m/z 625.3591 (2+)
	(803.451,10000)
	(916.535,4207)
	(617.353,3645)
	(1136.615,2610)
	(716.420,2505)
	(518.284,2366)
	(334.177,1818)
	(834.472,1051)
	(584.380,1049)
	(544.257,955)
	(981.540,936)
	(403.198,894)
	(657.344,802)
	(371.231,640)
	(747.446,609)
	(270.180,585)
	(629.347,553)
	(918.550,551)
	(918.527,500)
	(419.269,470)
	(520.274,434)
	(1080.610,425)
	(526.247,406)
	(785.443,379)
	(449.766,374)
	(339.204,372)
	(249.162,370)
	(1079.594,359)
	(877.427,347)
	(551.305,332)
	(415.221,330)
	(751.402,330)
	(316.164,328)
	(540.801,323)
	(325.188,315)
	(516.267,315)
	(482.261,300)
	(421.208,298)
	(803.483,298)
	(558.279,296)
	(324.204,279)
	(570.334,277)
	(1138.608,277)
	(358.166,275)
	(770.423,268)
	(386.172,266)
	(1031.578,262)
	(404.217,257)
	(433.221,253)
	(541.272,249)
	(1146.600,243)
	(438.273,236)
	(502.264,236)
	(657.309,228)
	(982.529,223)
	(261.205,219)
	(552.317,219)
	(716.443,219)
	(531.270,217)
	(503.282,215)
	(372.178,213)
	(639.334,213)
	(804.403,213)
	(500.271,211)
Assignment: LGYISVVEELK
Confidence in the match: 99%
Modified residues: none
Molecular formula: C58H96N12O18
Calculated mass: 1248.6966 Da
Precursor mass error: +5.7 ppm
Intensity explained: 61%
Bond coverage: 7 of 10
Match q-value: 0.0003
Observed mass: 1248.704 Da
Residues the ladder does not order: E8-K11
Labelled peaks: 316.164 b3-H2O, 334.177 b3, 371.231 y3-H2O, 372.178 internal EEL, 415.221 internal SVVE, 421.208 internal GYIS, 449.766 y8-H2O^2, 500.271 y4-H2O, 518.284 y4, 617.353 y5, 716.420 y6, 785.443 y7-H2O, 803.451 y7, 916.535 y8, 1079.594 y9, 1136.615 y10
Likely co-fragmented peptide: GLVFSYPVQIK, charge 2, m/z 625.86; its peaks: 270.180 b3, 584.380 y5, 834.472 y7, 981.540 y8, 1080.610 y9

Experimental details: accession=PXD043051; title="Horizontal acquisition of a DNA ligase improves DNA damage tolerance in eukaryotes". Sample species: Adineta vaga. Conditions of this sample: material: whole animal soluble protein extract. Proteins were digested with trypsin. The instrument used was timsTOF Pro.